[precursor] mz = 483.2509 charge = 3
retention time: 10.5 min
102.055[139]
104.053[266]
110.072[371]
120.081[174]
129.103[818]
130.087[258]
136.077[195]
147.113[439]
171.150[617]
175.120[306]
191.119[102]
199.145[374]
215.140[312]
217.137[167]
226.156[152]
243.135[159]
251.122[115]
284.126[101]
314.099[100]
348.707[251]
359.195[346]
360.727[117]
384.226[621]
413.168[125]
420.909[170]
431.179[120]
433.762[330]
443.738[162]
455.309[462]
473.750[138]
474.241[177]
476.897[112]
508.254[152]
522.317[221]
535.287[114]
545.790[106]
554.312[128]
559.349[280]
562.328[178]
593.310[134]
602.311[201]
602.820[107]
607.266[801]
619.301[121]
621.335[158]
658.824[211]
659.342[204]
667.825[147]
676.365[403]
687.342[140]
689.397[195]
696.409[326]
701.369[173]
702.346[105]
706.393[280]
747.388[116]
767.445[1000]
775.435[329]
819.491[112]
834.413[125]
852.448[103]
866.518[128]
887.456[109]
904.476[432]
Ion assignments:
mz,ion
147.113,y1 +K
676.365,y6
775.435,y7 +V
904.476,y8 +E
545.790,y10(2+) +SV
667.825,y12(2+) +ED
243.135,b2 +IE
129.103,y1-H2O
130.087,y1-NH3
659.342,y6-NH3
887.456,y8-NH3
443.738,y8-H2O(2+)
658.824,y12-H2O(2+)
215.140,a2
359.195,int ETK
431.179,int EDSV
102.055,imm. E
Call: IEDSVEVNGETKK
Confidence in the match: 99%
Elemental formula: C60H102N16O25 | Calculated monoisotopic mass: 1446.7202 Da | Precursor error: +7.4 ppm | Share of listed intensity explained: 30% | Backbone bonds with an ion: 7 of 12 | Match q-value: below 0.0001 | Protein match: Phosphoribosylformylglycinamidine cyclo-ligase (purM, Q6LXU3) | Residues: 322-334 | Observed mass: 1446.731 Da | Order not fixed by the main ion series: S4-V5, N8-K12

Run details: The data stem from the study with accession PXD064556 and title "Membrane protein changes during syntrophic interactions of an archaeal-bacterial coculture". Species in the dataset: Nitratidesulfovibrio vulgaris str. Hildenborough and Methanococcus maripaludis S2. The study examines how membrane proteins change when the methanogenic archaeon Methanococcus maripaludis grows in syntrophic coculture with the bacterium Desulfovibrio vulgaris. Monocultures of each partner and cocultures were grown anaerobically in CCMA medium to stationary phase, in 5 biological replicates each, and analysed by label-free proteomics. Sample conditions: material: whole cells; medium: CCMA medium, anaerobic, 37 °C; time: stationary phase. The proteins had been digested by trypsin. Run on Orbitrap Exploris 480, fragmented with HCD.